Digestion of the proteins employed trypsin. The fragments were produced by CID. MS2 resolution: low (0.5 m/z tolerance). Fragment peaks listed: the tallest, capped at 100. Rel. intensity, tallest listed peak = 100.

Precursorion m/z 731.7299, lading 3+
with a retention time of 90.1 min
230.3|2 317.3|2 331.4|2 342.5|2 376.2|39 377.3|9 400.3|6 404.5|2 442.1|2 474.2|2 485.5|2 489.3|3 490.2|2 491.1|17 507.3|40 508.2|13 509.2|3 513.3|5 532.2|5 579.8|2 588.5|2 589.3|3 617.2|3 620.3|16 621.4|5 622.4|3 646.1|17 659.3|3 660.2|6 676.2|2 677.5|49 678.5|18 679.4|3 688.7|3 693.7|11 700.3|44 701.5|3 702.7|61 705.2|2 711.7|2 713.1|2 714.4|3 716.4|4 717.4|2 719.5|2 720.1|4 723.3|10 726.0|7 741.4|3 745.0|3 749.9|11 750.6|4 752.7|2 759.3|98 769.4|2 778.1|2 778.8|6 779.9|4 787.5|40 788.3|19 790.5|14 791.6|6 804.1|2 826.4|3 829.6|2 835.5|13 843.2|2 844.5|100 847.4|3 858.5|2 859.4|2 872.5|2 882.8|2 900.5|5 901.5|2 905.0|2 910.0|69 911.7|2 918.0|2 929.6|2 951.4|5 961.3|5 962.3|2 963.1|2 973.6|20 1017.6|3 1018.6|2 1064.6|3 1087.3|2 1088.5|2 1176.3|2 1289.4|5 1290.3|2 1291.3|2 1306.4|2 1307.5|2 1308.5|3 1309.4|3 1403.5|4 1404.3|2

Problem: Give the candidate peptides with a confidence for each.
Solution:
1. [+229.1629]-SSGAGGGGSGGSGAGGLIGLMK[+229.1629], 99%

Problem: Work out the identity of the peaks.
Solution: 376.2 y1 +K[+229.1629]; 507.3 y2 +M; 620.3 y3 +L; 677.5 y4 +G; 790.5 y5 +I; 1017.6 y8 +GGL; 532.2 b4; 589.3 b5 +G; 847.4 b9; 702.7 b17(2+); 759.3 b18(2+) +I; 787.5 b19(2+) +G; 489.3 y2-H2O; 749.9 b18-H2O(2+); 693.7 b17-H2O(2+) or b17-NH3(2+); 377.3 y1+i; 508.2 y2+i; 621.4 y3+i; 678.5 y4+i; 791.6 y5+i

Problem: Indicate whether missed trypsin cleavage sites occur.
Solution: None.